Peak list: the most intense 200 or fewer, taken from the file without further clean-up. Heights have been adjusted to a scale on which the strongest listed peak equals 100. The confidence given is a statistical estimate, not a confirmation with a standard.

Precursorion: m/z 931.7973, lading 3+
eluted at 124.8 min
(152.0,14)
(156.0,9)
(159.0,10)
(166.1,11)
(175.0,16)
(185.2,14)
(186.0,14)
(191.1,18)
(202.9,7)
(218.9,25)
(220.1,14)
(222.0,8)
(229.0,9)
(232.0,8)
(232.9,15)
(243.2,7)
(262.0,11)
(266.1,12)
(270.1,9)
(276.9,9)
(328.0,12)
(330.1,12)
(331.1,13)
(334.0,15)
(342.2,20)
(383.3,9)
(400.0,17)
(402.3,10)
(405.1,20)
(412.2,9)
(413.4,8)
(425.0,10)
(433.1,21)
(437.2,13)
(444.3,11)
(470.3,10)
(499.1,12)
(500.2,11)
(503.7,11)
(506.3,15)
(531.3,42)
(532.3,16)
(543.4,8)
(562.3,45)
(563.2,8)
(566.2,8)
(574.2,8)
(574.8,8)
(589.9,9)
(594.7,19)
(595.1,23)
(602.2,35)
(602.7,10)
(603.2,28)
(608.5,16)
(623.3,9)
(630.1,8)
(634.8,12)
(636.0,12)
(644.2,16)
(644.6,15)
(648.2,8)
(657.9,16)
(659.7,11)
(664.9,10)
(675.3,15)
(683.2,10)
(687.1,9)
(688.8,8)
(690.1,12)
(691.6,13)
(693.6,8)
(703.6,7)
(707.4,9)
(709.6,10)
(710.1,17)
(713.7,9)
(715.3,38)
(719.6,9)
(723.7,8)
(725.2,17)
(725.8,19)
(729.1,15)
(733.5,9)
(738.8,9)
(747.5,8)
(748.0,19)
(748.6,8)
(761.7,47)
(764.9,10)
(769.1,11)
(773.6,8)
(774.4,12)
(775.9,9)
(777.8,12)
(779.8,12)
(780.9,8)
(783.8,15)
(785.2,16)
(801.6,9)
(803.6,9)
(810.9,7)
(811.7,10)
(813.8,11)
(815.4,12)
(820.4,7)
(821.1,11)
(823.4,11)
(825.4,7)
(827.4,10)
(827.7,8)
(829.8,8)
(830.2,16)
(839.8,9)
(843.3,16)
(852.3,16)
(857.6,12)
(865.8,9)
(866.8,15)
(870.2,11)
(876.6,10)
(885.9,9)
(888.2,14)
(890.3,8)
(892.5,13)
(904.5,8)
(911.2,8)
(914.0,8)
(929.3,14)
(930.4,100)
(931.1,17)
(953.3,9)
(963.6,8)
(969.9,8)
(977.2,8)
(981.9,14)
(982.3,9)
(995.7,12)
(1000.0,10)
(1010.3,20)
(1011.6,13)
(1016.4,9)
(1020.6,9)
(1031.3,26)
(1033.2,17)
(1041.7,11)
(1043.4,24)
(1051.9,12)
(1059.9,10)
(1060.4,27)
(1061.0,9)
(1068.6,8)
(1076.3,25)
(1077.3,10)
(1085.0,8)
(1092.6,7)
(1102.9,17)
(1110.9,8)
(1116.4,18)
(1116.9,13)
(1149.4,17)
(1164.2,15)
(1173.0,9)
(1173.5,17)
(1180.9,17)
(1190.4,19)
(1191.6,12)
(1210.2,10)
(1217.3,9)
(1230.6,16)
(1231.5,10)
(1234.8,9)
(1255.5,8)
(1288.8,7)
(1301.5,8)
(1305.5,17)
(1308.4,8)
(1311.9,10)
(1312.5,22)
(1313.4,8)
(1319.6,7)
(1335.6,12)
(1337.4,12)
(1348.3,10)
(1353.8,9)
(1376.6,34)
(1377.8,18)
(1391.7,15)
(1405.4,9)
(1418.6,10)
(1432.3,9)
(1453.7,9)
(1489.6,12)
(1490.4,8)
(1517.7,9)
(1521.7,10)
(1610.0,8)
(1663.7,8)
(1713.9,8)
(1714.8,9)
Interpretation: M[Oxidation]ADVEIVGGKNSSLGEM[Oxidation]ISQLAEAGVR (almost certain)
Mods: oxidation on M1 and oxidation on M17 | Molecular formula: C115H197N33O43S2 | Calculated mass: 2792.3684 Da | Share of listed intensity explained: 23% | Cleavages seen: 22 of 26 | From protein: Phosphoenolpyruvate synthase (ppsA, Q0KA33) | Precursor neutral mass: 2792.370 Da | Order not shown by the fragments: M1-A2, I18-S19, G25-V26
Peaks accounted for:
175.0 y1
191.1 a2
218.9 b2
331.1 y3
334.0 b3
402.3 y4
433.1 b4
531.3 y5
532.3 y5 M+1
562.3 b5
563.2 b5 M+1
602.2 y6
675.3 b6
688.8 y13(2+)
715.3 y7
843.3 y8
888.2 b9
981.9 y19(2+)
1010.3 y20(2+)
1016.4 b10
1043.4 y10
1060.4 y21(2+)
1116.4 y22(2+)
1180.9 y23(2+)
1190.4 y11
1191.6 y11 M+1
1230.6 y24(2+)
1319.6 y12
1376.6 y13
1377.8 y13 M+1
1489.6 y14
1663.7 y16

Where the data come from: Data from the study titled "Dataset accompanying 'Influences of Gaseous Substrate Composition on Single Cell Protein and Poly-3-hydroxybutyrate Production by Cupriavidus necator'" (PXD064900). The sample comes from Cupriavidus necator H16. Sample conditions: strain: H16 (ATCC 17699); material: cell pellet; medium: defined minimal medium DSM 55 modified. Proteins were subjected to digestion with trypsin. Instrument of acquisition: Orbitrap Fusion Lumos. Expect fragment mass errors of up to 0.5 m/z.